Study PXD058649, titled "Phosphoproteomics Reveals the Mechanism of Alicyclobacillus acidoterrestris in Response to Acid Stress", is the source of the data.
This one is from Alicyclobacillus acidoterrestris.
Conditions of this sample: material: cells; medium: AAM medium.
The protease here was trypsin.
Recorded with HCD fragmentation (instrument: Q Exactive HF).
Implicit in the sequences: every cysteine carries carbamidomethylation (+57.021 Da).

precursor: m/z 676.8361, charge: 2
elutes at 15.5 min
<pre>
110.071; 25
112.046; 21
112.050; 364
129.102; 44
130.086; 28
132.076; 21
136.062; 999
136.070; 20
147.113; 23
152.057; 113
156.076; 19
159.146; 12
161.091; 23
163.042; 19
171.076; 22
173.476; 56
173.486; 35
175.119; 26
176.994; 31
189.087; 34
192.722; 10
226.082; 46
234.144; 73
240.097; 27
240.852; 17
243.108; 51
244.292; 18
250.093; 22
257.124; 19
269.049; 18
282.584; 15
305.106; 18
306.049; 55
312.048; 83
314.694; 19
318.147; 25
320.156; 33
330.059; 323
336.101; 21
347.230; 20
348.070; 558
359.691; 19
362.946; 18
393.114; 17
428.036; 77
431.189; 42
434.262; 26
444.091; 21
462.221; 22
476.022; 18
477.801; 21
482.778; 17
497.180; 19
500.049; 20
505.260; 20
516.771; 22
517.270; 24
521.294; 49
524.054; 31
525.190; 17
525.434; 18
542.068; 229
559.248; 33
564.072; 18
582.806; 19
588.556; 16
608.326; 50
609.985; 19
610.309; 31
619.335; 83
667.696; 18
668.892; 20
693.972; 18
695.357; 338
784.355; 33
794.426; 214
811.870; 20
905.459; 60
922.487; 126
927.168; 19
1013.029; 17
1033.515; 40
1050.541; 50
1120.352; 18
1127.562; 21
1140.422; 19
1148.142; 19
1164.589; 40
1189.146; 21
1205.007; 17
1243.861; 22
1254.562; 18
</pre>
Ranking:
  STNQQVSSSSLSK - high
Elemental formula: C53H93N17O24 | Calculated monoisotopic mass: 1351.6579 Da | Matched intensity: 25% | Cleavages seen: 11 of 12 | From protein: M20/M25/M40 family metallo-hydrolase (K1I37_17435, T0D6J4) | Residues: 2-14 | Species: Alicyclobacillus acidoterrestris | Neutral mass: 1351.658 Da
Peak labels: 147.113 (y(1)), 234.144 (y(2)), 347.230 (y(3)), 434.262 (y(4)), 521.294 (y(5)), 608.326 (y(6)), 695.357 (y(7)), 794.426 (y(8)), 922.487 (y(9)), 1050.541 (y(10)), 1164.589 (y(11)), 189.087 (b(2)), 431.189 (b(4)), 559.248 (b(5)), 129.102 (y(1)-H2O), 130.086 (y(1)-NH3), 905.459 (y(9)-NH3), 1033.515 (y(10)-NH3), 516.771 (y(10)-H2O^2+), 171.076 (b(2)-H2O), 161.091 (a(2)), 517.270 (y(10)-H2O^2+ iso1)